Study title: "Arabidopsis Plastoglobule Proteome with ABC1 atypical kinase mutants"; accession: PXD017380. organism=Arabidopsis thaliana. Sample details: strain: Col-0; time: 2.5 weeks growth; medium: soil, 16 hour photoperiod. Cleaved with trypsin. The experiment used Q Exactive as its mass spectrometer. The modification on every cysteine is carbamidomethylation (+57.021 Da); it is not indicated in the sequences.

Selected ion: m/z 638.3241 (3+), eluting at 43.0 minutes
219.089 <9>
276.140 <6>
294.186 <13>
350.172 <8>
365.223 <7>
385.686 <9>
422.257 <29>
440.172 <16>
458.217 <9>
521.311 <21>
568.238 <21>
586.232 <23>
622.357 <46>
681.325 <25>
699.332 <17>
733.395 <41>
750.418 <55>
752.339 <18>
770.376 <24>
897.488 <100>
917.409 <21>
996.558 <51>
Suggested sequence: EEAQQLAM(ox)VFQTVGAFK (0.99)
PTMs: oxidation on M8 | Formula: C85H133N21O27S | Calculated monoisotopic mass: 1911.9400 Da | Precursor error: +5.4 ppm | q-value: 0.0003 | Observed mass: 1911.950 Da
Ions assigned: 294.186 is y2, 365.223 is y3, 521.311 is y5, 622.357 is y6, 750.418 is y7, 897.488 is y8, 996.558 is y9, 699.332 is b6, 770.376 is b7, 917.409 is b8, 733.395 is y7-NH3, 568.238 is b5-H2O, 681.325 is b6-H2O